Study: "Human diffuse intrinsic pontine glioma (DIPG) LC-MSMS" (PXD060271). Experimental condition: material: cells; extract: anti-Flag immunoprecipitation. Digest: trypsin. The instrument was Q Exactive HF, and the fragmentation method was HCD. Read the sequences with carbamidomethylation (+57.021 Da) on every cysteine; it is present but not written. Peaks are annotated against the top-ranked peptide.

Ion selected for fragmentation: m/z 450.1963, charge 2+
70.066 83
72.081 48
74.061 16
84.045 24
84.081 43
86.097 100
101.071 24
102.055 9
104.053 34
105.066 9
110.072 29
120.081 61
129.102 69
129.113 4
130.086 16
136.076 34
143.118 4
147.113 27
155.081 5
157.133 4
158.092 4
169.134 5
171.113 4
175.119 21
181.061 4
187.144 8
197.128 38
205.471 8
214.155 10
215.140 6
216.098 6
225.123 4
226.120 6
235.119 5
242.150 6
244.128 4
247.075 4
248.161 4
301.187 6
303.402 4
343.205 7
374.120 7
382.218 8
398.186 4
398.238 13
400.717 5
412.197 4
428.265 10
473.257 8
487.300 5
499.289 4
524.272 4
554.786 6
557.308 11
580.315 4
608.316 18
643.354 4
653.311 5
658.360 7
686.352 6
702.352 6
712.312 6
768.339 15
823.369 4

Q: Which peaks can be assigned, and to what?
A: 147.113 -> y1+ | 248.161 -> y2+ | 524.272 -> y4+ | 653.311 -> y5+ | 768.339 -> y6+ | 247.075 -> b2+ | 129.102 -> y1-H2O+ | 130.086 -> y1-NH3+ | 74.061 -> immonium T | 84.045 -> immonium E-H2O | 84.081 -> immonium K-NH3 | 102.055 -> immonium E | 104.053 -> immonium M | 120.081 -> immonium F

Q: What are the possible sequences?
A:
  MDEEFTK, 99%